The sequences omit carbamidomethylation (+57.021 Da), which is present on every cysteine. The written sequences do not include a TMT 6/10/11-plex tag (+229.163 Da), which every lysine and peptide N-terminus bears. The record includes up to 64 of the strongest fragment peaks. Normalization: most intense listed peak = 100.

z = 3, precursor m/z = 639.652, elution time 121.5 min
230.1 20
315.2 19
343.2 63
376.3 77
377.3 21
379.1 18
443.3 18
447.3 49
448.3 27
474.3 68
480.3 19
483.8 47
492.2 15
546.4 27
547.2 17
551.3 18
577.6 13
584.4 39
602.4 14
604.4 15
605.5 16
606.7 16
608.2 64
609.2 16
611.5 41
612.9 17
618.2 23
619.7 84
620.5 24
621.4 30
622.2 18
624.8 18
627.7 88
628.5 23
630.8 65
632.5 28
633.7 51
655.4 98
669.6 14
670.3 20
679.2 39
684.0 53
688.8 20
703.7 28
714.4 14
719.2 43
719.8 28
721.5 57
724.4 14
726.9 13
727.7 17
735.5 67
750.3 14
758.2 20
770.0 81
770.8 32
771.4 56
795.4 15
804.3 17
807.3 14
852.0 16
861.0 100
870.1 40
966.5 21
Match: YFAGNLASGGAAGATSLC
Chance of being right: 90%
PTMs: only the fixed ones; Theoretical neutral mass: 1915.9301 Da; Share of listed intensity explained: 37%; Observed mass: 1915.934 Da; Termini: one end was not made by the enzyme; Order not fixed by the main ion series: Y1-A7, S8-G9, S16-L17
Peak labels: 379.1: y3, 480.3: y4, 551.3: y5, 584.4: b10 2+, 608.2: y6, 609.2: y6 M+1, 619.7: b11 2+, 633.7: precursor-H2O 3+, 655.4: b12 2+, 679.2: y7, 684.0: b13 2+, 719.2: b14 2+, 750.3: y8, 770.0: b15 2+, 807.3: y9, 861.0: b17-H2O 2+, 870.1: b17 2+, 966.5: b7

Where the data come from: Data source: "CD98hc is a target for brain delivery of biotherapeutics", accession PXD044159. The analysed material came from Homo sapiens. Protease for the digest: trypsin. These are CID spectra acquired on Orbitrap Fusion. Low-resolution MS/MS; allow 0.5 m/z on fragment masses.